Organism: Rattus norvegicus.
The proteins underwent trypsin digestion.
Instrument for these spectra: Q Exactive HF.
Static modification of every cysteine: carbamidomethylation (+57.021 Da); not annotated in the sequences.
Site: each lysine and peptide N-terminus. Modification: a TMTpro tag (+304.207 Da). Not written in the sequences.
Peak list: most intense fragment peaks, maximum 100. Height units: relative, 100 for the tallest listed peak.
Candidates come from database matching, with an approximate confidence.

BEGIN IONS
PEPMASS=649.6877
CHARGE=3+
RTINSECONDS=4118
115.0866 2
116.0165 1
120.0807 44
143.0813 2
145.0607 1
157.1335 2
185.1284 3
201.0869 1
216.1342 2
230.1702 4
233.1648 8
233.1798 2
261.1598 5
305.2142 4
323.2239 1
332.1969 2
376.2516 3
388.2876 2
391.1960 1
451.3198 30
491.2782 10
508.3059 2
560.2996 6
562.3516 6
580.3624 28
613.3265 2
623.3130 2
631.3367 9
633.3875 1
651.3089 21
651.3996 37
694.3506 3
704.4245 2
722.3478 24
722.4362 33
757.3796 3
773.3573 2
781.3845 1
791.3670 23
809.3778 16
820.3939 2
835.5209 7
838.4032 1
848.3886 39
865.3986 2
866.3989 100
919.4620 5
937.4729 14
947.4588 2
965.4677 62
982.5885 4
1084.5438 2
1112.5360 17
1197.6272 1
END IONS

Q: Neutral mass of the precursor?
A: 1946.041 Da [(m/z − 1.00728) × 3].

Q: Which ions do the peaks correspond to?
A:
451.3198  y(1) +K
580.3624  y(2) +E
651.3996  y(3) +A
722.4362  y(4) +A
835.5209  y(5) +L
982.5885  y(6) +F
376.2516  b(1) +A
491.2782  b(2) +D
651.3089  b(3) +C
722.3478  b(4) +A
809.3778  b(5) +S
866.3989  b(6) +G
965.4677  b(7) +V
1112.5360  b(8) +F
562.3516  y(2)-H2O
633.3875  y(3)-H2O
704.4245  y(4)-H2O
791.3670  b(5)-H2O
848.3886  b(6)-H2O
947.4588  b(7)-H2O
623.3130  a(3)
694.3506  a(4)
781.3845  a(5)
838.4032  a(6)
937.4729  a(7)
1084.5438  a(8)
115.0866  internal AA-CO
143.0813  internal AA
145.0607  internal SG
157.1335  internal LA-CO
185.1284  internal LA
201.0869  internal AE
233.1648  internal FL-CO
261.1598  internal FL
332.1969  internal FLA
391.1960  internal SGVF
120.0807  F immonium
305.2142  cleaved tag

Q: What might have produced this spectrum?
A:
- ADCASGVFLAAEK (prob. 0.99)

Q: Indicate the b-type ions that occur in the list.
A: b1, b2, b3, b4, b5, b6, b7 and b8.

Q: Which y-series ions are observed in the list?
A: y1, y2, y3, y4, y5 and y6.

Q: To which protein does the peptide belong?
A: AP-1 complex subunit gamma (Ap1g1, A0A8I5Y697), residues 426 to 438.